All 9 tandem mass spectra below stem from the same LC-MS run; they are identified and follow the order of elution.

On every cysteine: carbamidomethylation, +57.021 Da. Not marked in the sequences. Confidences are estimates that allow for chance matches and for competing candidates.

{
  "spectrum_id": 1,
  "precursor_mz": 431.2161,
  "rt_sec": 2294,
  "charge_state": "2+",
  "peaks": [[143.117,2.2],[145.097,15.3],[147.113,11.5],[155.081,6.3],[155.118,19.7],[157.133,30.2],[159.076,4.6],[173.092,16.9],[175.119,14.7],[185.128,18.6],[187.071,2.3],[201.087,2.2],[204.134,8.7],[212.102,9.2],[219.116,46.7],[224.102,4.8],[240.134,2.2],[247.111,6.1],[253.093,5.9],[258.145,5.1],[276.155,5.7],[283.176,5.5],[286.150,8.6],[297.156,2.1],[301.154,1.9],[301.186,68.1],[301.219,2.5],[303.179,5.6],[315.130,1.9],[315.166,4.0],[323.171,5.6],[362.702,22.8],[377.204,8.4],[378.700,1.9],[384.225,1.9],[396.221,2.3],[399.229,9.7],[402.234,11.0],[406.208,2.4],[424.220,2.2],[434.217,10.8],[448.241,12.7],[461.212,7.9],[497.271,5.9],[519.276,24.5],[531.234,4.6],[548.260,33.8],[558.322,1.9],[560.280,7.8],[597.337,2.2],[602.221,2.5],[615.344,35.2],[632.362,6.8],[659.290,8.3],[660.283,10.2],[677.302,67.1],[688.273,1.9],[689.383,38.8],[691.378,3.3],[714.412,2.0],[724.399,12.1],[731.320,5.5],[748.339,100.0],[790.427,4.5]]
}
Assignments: y1+ +R = 175.119, y2+ +Q = 303.179, y3+ +M = 434.217, y4+ +N = 548.260, y5+ +E = 677.302, y6+ +A = 748.339, b2+ +IA = 185.128, y2-NH3+ = 286.150, y4-NH3+ = 531.234, y5-H2O+ = 659.290, y5-NH3+ = 660.283, y6-NH3+ = 731.320, a2+ = 157.133, internal AEN = 315.130
Leading candidate: IAENMQR, high, 99%
Apparently also in the isolation window: ATGLAATEK, charge 2, m/z 431.24; its peaks: y1+ = 147.113, b2+ = 173.092, y2+ = 276.155, y3+ = 377.204, y4+ = 448.241, y5+ = 519.276, y6+ = 632.362, y7+ = 689.383, y8+ = 790.427

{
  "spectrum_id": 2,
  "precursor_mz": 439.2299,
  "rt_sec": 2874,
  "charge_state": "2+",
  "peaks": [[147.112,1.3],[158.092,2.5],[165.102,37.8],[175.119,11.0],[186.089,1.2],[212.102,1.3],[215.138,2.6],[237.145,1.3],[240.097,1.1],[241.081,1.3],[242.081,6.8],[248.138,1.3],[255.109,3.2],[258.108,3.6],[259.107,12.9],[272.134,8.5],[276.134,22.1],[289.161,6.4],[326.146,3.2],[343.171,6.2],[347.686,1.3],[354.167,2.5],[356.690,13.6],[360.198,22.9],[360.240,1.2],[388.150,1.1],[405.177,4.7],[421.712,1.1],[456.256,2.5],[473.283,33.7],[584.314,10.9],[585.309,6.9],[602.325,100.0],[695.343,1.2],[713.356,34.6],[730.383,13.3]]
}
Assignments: y1+ +R = 175.119, y2+ +N = 289.161, y3+ +A = 360.198, y4+ +I = 473.283, y4++ = 237.145, y5+ +E = 602.325, y6+ +Q = 730.383, b2+ +FQ = 276.134, b3+ +E = 405.177, y1-NH3+ = 158.092, y2-NH3+ = 272.134, y3-NH3+ = 343.171, y4-NH3+ = 456.256, y5-H2O+ = 584.314, y6-NH3+ = 713.356, y6-H2O++ = 356.690, b2-NH3+ = 259.107, b3-NH3+ = 388.150, a2+ = 248.138, internal AN = 186.089, internal QE-H2O = 240.097, internal QE = 258.108
Leading candidate: FQEIANR, high, 99%

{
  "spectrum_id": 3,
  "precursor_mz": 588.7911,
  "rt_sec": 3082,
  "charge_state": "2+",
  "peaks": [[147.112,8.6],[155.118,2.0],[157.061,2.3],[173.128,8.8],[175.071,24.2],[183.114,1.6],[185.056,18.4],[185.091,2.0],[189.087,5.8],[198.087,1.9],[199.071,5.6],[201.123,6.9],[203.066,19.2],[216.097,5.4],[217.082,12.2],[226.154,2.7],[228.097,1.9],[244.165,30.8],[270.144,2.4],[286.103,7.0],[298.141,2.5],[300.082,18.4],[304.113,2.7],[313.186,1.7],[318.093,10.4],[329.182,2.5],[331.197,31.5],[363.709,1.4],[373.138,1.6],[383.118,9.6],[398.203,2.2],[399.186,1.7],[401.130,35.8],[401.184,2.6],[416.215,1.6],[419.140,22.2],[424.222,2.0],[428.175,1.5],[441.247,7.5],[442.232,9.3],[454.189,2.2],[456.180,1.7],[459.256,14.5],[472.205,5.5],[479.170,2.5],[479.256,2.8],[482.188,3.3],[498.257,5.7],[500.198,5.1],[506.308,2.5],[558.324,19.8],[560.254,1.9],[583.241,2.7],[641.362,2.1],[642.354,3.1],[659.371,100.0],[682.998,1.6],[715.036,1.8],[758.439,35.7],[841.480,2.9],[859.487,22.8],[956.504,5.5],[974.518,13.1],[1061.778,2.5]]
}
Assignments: y1+ +K = 147.112, y2+ +P = 244.165, y3+ +S = 331.197, y4+ +Q = 459.256, y5+ +V = 558.324, y6+ +T = 659.371, y7+ +V = 758.439, y8+ +T = 859.487, y9+ +D = 974.518, b2+ +DS = 203.066, b3+ +D = 318.093, b4+ +T = 419.140, y2-H2O+ = 226.154, y3-H2O+ = 313.186, y4-H2O+ = 441.247, y4-NH3+ = 442.232, y6-H2O+ = 641.362, y8-H2O+ = 841.480, y9-H2O+ = 956.504, b2-H2O+ = 185.056, b3-H2O+ = 300.082, b4-H2O+ = 401.130, b5-H2O+ = 500.198, a2+ = 175.071, internal TV-CO = 173.128, internal TV-H2O = 183.114, internal SP = 185.091, internal DT-CO = 189.087, internal QS-H2O = 198.087, internal DT-H2O = 199.071, internal TV = 201.123, internal QS = 216.097, internal DT = 217.082, internal SDT-H2O = 286.103, internal SDT = 304.113, internal TVQ = 329.182, internal TVQS = 416.215
Leading candidate: DSDTVTVQSPK, high, 99%

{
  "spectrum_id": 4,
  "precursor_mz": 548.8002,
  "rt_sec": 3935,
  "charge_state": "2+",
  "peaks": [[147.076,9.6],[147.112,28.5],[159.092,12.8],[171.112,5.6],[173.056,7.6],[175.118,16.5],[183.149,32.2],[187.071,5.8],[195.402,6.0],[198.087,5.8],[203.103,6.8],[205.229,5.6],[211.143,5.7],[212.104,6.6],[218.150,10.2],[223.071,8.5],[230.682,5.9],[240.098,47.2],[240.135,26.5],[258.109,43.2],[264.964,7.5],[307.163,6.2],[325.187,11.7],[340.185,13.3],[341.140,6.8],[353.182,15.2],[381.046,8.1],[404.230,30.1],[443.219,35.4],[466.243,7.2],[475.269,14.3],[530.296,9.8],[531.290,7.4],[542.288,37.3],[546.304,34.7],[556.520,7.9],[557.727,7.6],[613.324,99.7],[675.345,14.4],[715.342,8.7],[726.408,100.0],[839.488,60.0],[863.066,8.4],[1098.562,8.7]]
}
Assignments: y1+ +R = 175.118, y3+ +HM = 443.219, y4+ +V = 542.288, y5+ +A = 613.324, y5++ = 307.163, y6+ +L = 726.408, y7+ +I = 839.488, b2+ +EQ = 258.109, b2-H2O+ = 240.098, b3-H2O+ = 353.182, internal AV = 171.112
Leading candidate: EQILAVHMR, high, 99%
Apparently also in the isolation window: EKPLETGDTEAAWAK, charge 3, m/z 549.27; its peaks: y1+ = 147.112, y2+ = 218.150, y3+ = 404.230, y4+ = 475.269, y5+ = 546.304, y6+ = 675.345

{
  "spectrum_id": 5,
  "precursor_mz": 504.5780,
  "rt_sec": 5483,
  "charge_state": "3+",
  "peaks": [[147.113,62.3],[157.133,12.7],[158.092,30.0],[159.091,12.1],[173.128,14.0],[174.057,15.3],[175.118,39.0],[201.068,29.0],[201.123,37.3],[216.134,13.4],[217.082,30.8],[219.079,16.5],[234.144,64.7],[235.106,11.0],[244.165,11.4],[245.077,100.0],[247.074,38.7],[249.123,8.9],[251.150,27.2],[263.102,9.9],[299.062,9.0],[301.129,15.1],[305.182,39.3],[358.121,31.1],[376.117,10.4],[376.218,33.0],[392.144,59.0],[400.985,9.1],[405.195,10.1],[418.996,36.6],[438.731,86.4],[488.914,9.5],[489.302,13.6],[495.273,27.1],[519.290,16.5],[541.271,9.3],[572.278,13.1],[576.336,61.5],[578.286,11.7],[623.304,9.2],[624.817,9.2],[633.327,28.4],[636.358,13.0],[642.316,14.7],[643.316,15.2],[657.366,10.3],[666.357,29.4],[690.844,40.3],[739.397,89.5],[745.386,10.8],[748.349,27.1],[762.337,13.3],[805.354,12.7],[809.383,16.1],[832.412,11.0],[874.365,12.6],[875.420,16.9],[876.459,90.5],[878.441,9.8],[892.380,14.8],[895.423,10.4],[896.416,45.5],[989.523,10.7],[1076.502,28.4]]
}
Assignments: y1+ +K = 147.113, y2+ +S = 234.144, y3+ +A = 305.182, y4+ +A = 376.218, y5+ +I = 489.302, y6+ +S = 576.336, y7+ +Y = 739.397, y8+ +H = 876.459, y8++ = 438.731, y9++ +I = 495.273, y11++ +EF = 633.327, y12++ +D = 690.844, b2+ +MD = 247.074, b3+ +E = 376.117, y2-H2O+ = 216.134, y11-NH3++ = 624.817, a2+ = 219.079, internal SI-CO = 173.128, internal SI = 201.123, internal DE-CO = 217.082, internal DE = 245.077, internal IH = 251.150, internal HY = 301.129, internal DEF = 392.144
Leading candidate: MDEFIHYSIAASK, high, 99%

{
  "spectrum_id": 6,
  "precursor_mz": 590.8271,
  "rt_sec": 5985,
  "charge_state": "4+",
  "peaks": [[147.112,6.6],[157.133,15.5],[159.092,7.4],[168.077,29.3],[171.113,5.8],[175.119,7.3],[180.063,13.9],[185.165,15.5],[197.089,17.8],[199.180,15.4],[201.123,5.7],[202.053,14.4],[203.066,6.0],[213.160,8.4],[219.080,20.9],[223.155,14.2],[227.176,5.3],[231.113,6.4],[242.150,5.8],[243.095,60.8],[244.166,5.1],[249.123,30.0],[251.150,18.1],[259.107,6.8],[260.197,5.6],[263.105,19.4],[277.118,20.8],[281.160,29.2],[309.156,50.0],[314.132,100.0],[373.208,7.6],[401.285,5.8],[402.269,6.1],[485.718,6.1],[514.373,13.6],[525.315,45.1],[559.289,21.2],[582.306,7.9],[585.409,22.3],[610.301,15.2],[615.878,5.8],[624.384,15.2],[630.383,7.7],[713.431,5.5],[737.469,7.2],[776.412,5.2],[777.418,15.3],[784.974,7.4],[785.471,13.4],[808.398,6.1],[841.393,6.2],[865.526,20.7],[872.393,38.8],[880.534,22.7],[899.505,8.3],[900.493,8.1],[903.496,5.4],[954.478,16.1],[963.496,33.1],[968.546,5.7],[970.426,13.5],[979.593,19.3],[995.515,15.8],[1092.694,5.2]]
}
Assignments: y1+ +R = 175.119, y3+ +II = 401.285, y4+ +L = 514.373, y5+ +A = 585.409, y8+ +SAH = 880.534, y9+ +V = 979.593, y10+ +L = 1092.694, y14++ = 784.974, b2+ +SD = 203.066, b8-NH3+ = 872.393, y14++ iso1 = 785.471
Leading candidate: SDNPQHLPLEHLVSAHALIIR, fairly high, 90%

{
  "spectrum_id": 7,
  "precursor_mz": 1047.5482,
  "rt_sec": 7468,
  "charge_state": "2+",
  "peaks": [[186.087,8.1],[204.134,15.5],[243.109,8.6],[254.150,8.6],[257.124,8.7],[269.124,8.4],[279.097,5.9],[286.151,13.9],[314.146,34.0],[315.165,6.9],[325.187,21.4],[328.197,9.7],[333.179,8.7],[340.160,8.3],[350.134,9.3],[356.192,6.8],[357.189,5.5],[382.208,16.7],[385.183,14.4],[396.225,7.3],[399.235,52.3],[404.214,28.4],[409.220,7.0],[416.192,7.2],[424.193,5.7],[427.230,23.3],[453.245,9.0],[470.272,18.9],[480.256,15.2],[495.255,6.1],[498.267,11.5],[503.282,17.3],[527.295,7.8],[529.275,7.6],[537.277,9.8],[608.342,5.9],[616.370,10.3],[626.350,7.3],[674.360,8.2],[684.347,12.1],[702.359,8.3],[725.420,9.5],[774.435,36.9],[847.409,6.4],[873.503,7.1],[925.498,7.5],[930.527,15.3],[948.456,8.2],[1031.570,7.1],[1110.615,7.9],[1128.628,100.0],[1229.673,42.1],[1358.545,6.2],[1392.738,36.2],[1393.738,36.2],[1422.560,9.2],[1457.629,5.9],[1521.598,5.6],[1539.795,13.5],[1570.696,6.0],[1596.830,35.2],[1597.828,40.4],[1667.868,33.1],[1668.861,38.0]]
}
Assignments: y2+ +GK = 204.134, y3+ +E = 333.179, y4+ +A = 404.214, y5+ +V = 503.282, y6+ +L = 616.370, y8+ +GT = 774.435, y9+ +V = 873.503, y10+ +G = 930.527, y11+ +T = 1031.570, y12+ +P = 1128.628, y13+ +T = 1229.673, y14+ +Y = 1392.738, y15+ +F = 1539.795, y16+ +G = 1596.830, y17+ +A = 1667.868, b3+ +AGG = 186.087, b4+ +A = 257.124, b5+ +G = 314.146, b6+ +I = 427.230, b7+ +A = 498.267, b9+ +GF = 702.359, y3-H2O+ = 315.165, y12-H2O+ = 1110.615, b6-H2O+ = 409.220, b7-H2O+ = 480.256, b8-H2O+ = 537.277, b9-H2O+ = 684.347, b10-H2O+ = 847.409, b11-H2O+ = 948.456, a5+ = 286.151, a6+ = 399.235, a7+ = 470.272, a9+ = 674.360, internal GGAG = 243.109, y14+ iso1 = 1393.738, y16+ iso1 = 1597.828, y17+ iso1 = 1668.861
Leading candidate: AGGAGIAGFYTPTGVGTLVAEGK, high, 99%

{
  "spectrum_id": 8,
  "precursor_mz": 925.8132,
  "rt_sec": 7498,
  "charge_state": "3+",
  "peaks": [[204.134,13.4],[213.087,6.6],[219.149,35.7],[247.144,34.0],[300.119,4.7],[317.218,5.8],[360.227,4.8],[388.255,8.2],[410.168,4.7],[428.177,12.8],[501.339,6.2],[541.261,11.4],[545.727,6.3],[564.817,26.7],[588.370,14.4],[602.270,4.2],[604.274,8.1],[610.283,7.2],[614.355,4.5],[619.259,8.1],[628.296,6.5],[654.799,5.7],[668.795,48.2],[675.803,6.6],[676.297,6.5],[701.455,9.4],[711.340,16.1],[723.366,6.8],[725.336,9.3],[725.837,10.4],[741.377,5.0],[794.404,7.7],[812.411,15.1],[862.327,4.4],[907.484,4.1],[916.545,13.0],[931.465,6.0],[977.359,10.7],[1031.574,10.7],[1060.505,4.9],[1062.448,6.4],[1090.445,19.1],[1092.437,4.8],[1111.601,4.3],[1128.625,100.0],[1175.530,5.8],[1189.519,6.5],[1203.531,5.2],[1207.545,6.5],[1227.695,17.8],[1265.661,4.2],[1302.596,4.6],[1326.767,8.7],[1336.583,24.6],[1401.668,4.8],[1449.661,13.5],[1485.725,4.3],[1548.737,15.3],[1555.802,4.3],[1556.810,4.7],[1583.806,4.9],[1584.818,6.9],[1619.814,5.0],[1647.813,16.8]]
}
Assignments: y2+ +GK = 204.134, y3+ +I = 317.218, y4+ +A = 388.255, y5+ +L = 501.339, y6+ +S = 588.370, y7+ +L = 701.455, y9+ +SQ = 916.545, y10+ +D = 1031.574, y11+ +P = 1128.625, y11++ = 564.817, y12+ +V = 1227.695, y12++ = 614.355, y13+ +V = 1326.767, b2+ +VF = 247.144, b3+ +L = 360.227, b8+ = 931.465, b9+ +E = 1060.505, b10+ +M[Oxidation] = 1207.545, b10++ = 604.274, b11+ +E = 1336.583, b11++ = 668.795, b12+ +I = 1449.661, b12++ = 725.336, b13+ +V = 1548.737, b14+ +V = 1647.813, y11-NH3+ = 1111.601, b14-CH4SO+ = 1583.806, a2+ = 219.149, a14+ = 1619.814, internal PD = 213.087, internal PDS = 300.119, internal PDSQ = 428.177, internal PDSQL = 541.261, internal PDSQLS = 628.296, b12++ iso1 = 725.837, b14-CH4SO+ iso1 = 1584.818
Leading candidate: VFLDDANREM[Oxidation]EIVVPDSQLSLAIGK, high, 99%

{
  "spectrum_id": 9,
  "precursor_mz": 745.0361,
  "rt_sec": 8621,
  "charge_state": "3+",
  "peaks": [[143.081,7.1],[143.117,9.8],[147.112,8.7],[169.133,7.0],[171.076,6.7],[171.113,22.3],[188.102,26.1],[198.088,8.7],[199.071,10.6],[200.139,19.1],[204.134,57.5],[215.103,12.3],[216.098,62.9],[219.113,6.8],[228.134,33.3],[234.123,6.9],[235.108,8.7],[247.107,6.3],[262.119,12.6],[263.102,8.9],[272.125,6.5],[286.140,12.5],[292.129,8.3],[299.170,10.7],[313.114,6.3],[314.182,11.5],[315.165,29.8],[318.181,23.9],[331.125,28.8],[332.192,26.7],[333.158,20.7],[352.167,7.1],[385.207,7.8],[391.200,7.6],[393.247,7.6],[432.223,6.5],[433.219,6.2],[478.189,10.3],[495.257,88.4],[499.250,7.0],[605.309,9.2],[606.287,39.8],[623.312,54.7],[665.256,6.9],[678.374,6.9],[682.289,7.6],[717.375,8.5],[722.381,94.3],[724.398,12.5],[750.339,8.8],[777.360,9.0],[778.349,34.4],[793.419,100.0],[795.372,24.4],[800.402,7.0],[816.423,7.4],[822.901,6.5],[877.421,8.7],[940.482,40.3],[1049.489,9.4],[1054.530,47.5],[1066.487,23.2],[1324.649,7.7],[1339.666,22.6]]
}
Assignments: y1+ +K = 147.112, y2+ +G = 204.134, y3+ +Q = 332.192, y4+ +Y = 495.257, y5+ +Q = 623.312, y6+ +V = 722.381, y7+ +A = 793.419, y8+ +F = 940.482, y9+ +N = 1054.530, y12+ +DGL = 1339.666, b2+ +NT = 216.098, b3+ +D = 331.125, b4+ +F = 478.189, b6+ +FG = 682.289, b7+ +L = 795.372, b10+ +VDG = 1066.487, y3-H2O+ = 314.182, y3-NH3+ = 315.165, y5-NH3+ = 606.287, b2-H2O+ = 198.088, b2-NH3+ = 199.071, b3-H2O+ = 313.114, b6-NH3+ = 665.256, b7-H2O+ = 777.360, b7-NH3+ = 778.349, b8-NH3+ = 877.421, a2+ = 188.102, internal GL-CO = 143.117, internal GL = 171.113, internal LN-CO = 200.139, internal VD = 215.103, internal FA = 219.113, internal LN = 228.134, internal NF-CO = 234.123, internal DF-CO = 235.108, internal NF = 262.119, internal DF = 263.102, internal VDG = 272.125, internal DGL = 286.140, internal QY = 292.129, internal AVQ = 299.170, internal FGL = 318.181, internal NFA = 333.158, internal FFG = 352.167, internal GLVD = 385.207, internal VQY = 391.200, internal GLNF = 432.223
Leading candidate: NTDFFGLVDGLNFAVQYQGK, high, 99%

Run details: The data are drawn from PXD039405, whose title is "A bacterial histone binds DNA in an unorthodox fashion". Conditions of this sample: organism: Bdellovibrio bacteriovorus; material: cells; extract: whole cell extract; method: Q Exactive, HCD, 120 min gradient. Protease for the digest: trypsin. The fragmentation method was HCD.